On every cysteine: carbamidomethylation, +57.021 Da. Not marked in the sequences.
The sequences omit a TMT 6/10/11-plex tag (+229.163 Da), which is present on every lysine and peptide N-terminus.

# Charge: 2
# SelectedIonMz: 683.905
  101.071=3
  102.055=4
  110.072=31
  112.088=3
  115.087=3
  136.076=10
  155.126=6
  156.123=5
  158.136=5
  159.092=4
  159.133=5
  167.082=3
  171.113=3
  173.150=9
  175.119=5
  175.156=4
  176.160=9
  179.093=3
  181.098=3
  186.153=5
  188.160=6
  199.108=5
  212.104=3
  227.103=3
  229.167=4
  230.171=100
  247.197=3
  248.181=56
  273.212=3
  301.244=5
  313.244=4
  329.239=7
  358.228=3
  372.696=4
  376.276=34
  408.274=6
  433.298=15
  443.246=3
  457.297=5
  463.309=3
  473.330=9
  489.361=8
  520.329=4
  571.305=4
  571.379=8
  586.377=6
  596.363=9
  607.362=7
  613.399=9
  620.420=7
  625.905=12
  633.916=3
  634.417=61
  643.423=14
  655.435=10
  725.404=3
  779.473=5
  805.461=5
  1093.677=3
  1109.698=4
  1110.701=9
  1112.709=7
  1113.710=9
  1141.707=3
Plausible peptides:
1. VQSVQYGK 0.98
Mods: only the fixed ones
Cleavages seen: 5 of 7
Source protein: Tyrosine-protein phosphatase non-receptor type 4 (PTPN4, P29074)
Location: 339-346
Precursor neutral mass: 1365.795 Da
Order not fixed by the main ion series: S3-Q5
Peaks accounted for: 376.28 (y1+ +K) | 433.30 (y2+ +G) | 596.36 (y3+ +Y) | 329.24 (b1+ +V) | 457.30 (b2+ +Q) | 301.24 (a1+) | 101.07 (immonium Q) | 136.08 (immonium Y) | 230.17 (tag ion)

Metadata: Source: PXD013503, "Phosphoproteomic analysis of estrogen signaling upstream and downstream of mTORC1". Organism of origin: Homo sapiens. Conditions of this sample: strain: MCF-7; material: cells; mixed conditions: estrogen; estrogen plus rapamycin. The mass spectrometer used for acquisition was Q Exactive.